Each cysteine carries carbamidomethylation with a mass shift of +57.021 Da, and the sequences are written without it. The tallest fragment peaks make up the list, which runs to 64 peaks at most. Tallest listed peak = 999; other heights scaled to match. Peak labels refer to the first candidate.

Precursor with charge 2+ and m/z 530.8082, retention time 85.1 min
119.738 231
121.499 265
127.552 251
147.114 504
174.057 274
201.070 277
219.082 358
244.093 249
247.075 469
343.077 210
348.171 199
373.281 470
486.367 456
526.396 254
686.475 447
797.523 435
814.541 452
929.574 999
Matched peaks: 147.11: y1, 373.28: y3, 486.37: y4, 686.48: y6, 814.54: y7, 929.57: y8, 247.08: b2, 797.52: y7-NH3, 219.08: a2, 244.09: internal DQ
Possible sequences:
* MDQSLLLLK (confidence 0.99)
Modifications: none | Chemical formula: C47H85N11O14S | Theoretical neutral mass: 1059.5998 Da | Precursor mass error: +1.9 ppm | Explained intensity: 71% | Bond coverage: 6 of 8 | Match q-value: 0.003 | Precursor neutral mass: 1059.602 Da | Specificity: one end was not made by the enzyme | Residues whose order the peaks leave open: S4-L5

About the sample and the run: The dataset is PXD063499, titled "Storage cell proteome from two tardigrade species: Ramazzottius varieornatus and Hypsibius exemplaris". Species in the dataset: Ramazzottius varieornatus and Hypsibius exemplaris. Two tardigrade species with different desiccation tolerance were compared by proteomics of their isolated storage cells, aiming to identify protein differences that could explain the tolerance disparity. Storage cells were isolated from starved adult animals of each species. The sample: material: storage cells; treatment: starved 48 h. Digested with trypsin. The fragmentation method was HCD, and the measurements were made on Orbitrap Exploris 480.